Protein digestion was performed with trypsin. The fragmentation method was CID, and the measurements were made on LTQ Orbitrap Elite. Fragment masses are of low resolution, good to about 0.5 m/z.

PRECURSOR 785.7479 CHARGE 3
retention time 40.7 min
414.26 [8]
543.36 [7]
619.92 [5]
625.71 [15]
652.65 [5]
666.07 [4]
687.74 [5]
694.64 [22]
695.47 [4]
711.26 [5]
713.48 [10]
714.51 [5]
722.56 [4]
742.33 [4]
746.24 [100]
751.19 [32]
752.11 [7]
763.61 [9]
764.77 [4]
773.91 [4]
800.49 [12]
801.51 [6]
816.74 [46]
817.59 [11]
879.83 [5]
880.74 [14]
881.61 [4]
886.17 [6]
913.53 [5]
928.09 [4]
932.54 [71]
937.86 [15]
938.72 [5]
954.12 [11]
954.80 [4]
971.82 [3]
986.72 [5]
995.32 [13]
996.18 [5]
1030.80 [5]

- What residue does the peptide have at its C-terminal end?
  R, that is, arginine.

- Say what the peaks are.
  414.26 = y4, 543.36 = y5 +E, 713.48 = y7 +GI, 800.49 = y8 +S, 913.53 = y9 +L, 694.64 = y13++, 751.19 = y14++ +L, 816.74 = y15++ +M, 880.74 = y16++ +K, 937.86 = y17++ +N, 625.71 = y17+++, 995.32 = y18++ +D, 1030.80 = y19++ +A, 971.82 = b18++, 714.51 = y7 isotope, 801.51 = y8 isotope

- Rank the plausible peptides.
  1) (pyro)-QLAADNKMLGRFNLSGIEAAPR, probability 0.99

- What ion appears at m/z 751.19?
  Assignment for m/z 751.19: y14++, i.e. the last 14 residues (LGRFNLSGIEAAPR), charge 2+.

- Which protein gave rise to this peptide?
  Chaperone protein DnaK (dnaK, Q4AAR4, Mesomycoplasma hyopneumoniae), residues 418 to 439.

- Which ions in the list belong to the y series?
  y4, y5, y7, y8, y9, y13, y14, y15, y16, y17, y18 and y19.